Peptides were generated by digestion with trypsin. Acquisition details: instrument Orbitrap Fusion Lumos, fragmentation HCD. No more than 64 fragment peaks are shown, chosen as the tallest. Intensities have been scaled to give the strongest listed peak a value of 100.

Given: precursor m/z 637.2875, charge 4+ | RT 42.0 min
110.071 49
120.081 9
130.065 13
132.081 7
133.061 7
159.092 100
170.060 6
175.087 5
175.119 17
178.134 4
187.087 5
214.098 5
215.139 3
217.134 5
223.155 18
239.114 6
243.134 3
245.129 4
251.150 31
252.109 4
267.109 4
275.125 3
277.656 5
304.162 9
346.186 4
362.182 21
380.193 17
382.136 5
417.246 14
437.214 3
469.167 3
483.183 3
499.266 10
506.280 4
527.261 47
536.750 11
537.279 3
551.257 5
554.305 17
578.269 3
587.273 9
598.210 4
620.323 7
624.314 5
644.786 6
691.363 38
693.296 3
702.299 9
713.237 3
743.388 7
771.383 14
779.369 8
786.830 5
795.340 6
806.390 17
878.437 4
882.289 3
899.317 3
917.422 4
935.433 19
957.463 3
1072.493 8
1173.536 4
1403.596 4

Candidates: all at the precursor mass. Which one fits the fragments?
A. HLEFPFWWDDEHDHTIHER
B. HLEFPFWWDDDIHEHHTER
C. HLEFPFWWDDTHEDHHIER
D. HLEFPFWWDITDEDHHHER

The answer is HLEFPFWWDDTHEDHHIER, option C. Matched ions (b and y): 16 for A, 14 for B, 23 for C and 14 for D.

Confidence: 99%
Matched peaks: 175.119 (y1), 304.162 (y2), 417.246 (y3), 554.305 (y4), 277.656 (y4^2+), 691.363 (y5), 346.186 (y5^2+), 806.390 (y6), 935.433 (y7), 1072.493 (y8), 536.750 (y8^2+), 1173.536 (y9), 587.273 (y9^2+), 644.786 (y10^2+), 1403.596 (y11), 702.299 (y11^2+), 795.340 (y12^2+), 251.150 (b2), 380.193 (b3), 527.261 (b4), 624.314 (b5), 771.383 (b6), 957.463 (b7), 537.279 (y4-17), 917.422 (y7-18), 578.269 (y9-18^2+), 693.296 (y11-18^2+), 786.830 (y12-17^2+), 362.182 (b3-18), 223.155 (a2), 499.266 (a4), 743.388 (a6), 215.139 (internal-LE-28), 217.134 (internal-FP-28), 239.114 (internal-TH), 243.134 (internal-LE), 245.129 (internal-FP), 267.109 (internal-HE), 275.125 (internal-HH), 382.136 (internal-HED), 469.167 (internal-DDTH), 483.183 (internal-DTHE), 110.071 (immonium H), 120.081 (immonium F), 159.092 (immonium W)